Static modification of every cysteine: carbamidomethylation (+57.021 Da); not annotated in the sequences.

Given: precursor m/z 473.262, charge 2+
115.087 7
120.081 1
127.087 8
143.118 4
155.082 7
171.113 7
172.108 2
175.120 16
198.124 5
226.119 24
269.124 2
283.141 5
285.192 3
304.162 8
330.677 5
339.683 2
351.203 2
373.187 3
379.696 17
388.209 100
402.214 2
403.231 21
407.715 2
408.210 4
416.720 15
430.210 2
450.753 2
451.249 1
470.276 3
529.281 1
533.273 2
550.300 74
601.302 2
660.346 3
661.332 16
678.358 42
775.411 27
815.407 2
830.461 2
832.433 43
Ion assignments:
mz,ion
175.120,y1 +R
304.162,y2 +E
403.231,y3 +V
550.300,y4 +F
678.358,y5 +Q
339.683,y5^2+
775.411,y6 +P
388.209,y6^2+
832.433,y7 +G
416.720,y7^2+
171.113,b2 +LG
533.273,y4-NH3
660.346,y5-H2O
661.332,y5-NH3
330.677,y5-H2O^2+
379.696,y6-NH3^2+
815.407,y7-NH3
407.715,y7-H2O^2+
408.210,y7-NH3^2+
143.118,a2
127.087,GP-CO internal
155.082,GP internal
198.124,PQ-CO internal
226.119,PQ internal
283.141,GPQ internal
373.187,PQF internal
430.210,GPQF internal
601.302,PQFVE internal
120.081,imm F
Leading candidate: LGPQFVER - 0.99
Theoretical neutral mass: 944.5080 Da; Backbone bonds with an ion: 7 of 7; Measured neutral mass: 944.509 Da; Stretches of unproven order: none

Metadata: This one is from Homo sapiens. Dissociation method: HCD.